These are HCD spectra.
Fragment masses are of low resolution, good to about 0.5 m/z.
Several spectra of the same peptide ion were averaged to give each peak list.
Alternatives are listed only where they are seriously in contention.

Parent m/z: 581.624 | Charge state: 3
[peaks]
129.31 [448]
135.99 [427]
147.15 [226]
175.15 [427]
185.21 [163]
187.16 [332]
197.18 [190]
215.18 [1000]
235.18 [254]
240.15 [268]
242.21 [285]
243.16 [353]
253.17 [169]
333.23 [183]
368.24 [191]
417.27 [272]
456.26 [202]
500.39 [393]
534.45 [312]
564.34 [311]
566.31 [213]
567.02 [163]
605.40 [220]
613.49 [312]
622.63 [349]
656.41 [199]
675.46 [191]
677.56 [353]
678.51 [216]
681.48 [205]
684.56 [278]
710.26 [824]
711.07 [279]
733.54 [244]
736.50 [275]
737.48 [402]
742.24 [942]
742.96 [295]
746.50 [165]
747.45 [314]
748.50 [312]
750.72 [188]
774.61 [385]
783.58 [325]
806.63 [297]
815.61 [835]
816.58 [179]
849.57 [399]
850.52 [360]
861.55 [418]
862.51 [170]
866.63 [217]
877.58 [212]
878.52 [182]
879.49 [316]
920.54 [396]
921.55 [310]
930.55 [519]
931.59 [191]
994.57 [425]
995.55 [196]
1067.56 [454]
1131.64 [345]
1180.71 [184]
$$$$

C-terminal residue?
Arginine [R].

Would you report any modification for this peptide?
Yes, as follows: oxidation on M11.

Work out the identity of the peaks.
| m/z | ion |
|---|---|
| 175.15 | y1 |
| 215.18 | a2 |
| 243.16 | b2 |
| 417.27 | y3 |
| 564.34 | y4 |
| 566.31 | y9²⁺ |
| 622.63 | y10²⁺ |
| 677.56 | y5 |
| 748.50 | y6 |
| 806.63 | y13-H2O²⁺ |
| 815.61 | y13²⁺ |
| 879.49 | y7 |
| 994.57 | y8 |
| 1131.64 | y9 |

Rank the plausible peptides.
LEQQLHDMALM[Oxidation]IER
Conf.: 99%
Other possibilities: n/a

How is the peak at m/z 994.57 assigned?
Peak at m/z 994.57, assigned y8: the last 8 residues (DMALMIER), charge 1+.

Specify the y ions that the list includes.
y1, y3, y4, y5, y6, y7, y8, y9, y10 and y13.